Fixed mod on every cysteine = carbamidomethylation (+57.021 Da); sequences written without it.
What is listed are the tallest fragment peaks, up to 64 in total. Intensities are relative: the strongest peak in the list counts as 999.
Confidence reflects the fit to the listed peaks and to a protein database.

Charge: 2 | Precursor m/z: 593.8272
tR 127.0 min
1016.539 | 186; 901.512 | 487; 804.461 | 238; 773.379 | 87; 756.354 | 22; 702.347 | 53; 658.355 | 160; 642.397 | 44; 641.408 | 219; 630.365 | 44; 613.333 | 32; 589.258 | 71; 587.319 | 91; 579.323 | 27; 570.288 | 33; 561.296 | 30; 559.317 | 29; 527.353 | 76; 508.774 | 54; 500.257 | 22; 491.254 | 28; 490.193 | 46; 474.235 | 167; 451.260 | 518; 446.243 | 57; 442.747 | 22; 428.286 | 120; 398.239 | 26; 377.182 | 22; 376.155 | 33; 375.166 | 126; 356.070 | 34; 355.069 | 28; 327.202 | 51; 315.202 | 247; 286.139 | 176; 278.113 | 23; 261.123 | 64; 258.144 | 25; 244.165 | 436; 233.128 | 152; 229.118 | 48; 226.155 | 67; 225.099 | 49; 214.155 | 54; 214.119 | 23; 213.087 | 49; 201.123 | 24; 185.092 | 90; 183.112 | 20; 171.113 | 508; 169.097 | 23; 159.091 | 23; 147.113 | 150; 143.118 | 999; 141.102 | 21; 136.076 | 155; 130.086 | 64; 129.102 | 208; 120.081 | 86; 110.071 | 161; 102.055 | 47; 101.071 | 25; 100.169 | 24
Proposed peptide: GLDPYNVLAPK
Probability correct: 99%
Other contenders: nothing close
Elemental formula: C55H87N13O16 | Mass error: +0.4 ppm | Intensity explained: 81% | Cleavages seen: 8 of 10 | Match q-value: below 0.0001 | Protein match: Cytochrome c oxidase subunit 5B, mitochondrial (COX5B, P10606) | Residues: 58-68 | Protein's organism: Homo sapiens | Observed mass: 1185.640 Da | Order not fixed by the main ion series: G1-L2, Y5-N6
Labelled peaks:
1016.539 | 186 (y9); 901.512 | 487 (y8); 804.461 | 238 (y7); 773.379 | 87 (unassigned); 756.354 | 22 (unassigned); 702.347 | 53 (unassigned); 658.355 | 160 (int(PYNVLA)); 642.397 | 44 (unassigned); 641.408 | 219 (unassigned); 630.365 | 44 (unassigned); 613.333 | 32 (unassigned); 589.258 | 71 (unassigned); 587.319 | 91 (int(PYNVL)); 579.323 | 27 (unassigned); 570.288 | 33 (unassigned); 561.296 | 30 (unassigned); 559.317 | 29 (unassigned); 527.353 | 76 (y5); 508.774 | 54 (y9 2+); 500.257 | 22 (y9-NH3 2+); 491.254 | 28 (unassigned); 490.193 | 46 (int(DPYN)); 474.235 | 167 (int(PYNV)); 451.260 | 518 (y8 2+); 446.243 | 57 (unassigned); 442.747 | 22 (y8-NH3 2+); 428.286 | 120 (y4); 398.239 | 26 (int(NVLA)); 377.182 | 22 (int(YNV)); 376.155 | 33 (unassigned); 375.166 | 126 (int(PYN)); 356.070 | 34 (unassigned); 355.069 | 28 (unassigned); 327.202 | 51 (int(NVL)); 315.202 | 247 (y3); 286.139 | 176 (b3); 278.113 | 23 (int(YN)); 261.123 | 64 (int(PY)); 258.144 | 25 (a3); 244.165 | 436 (y2); 233.128 | 152 (int(PY-CO)); 229.118 | 48 (int(LD)); 226.155 | 67 (y2-H2O); 225.099 | 49 (unassigned); 214.155 | 54 (unassigned); 214.119 | 23 (int(NV)); 213.087 | 49 (int(DP)); 201.123 | 24 (int(LD-CO)); 185.092 | 90 (int(DP-CO)); 183.112 | 20 (unassigned); 171.113 | 508 (b2); 169.097 | 23 (int(AP)); 159.091 | 23 (unassigned); 147.113 | 150 (y1); 143.118 | 999 (a2); 141.102 | 21 (int(AP-CO)); 136.076 | 155 (imm. Y); 130.086 | 64 (y1-NH3); 129.102 | 208 (y1-H2O); 120.081 | 86 (unassigned); 110.071 | 161 (unassigned); 102.055 | 47 (unassigned); 101.071 | 25 (unassigned); 100.169 | 24 (unassigned)

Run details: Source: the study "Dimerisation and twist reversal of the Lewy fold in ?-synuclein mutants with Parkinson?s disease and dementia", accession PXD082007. The sample material stems from Homo sapiens. Conditions of this sample: material: brain; extract: sarkosyl-insoluble fraction; clinical group: Parkinson's disease; method: label-free LC-MS/MS, Q Exactive Plus. Enzyme used for proteolysis: trypsin. MS2 fragmentation method: HCD.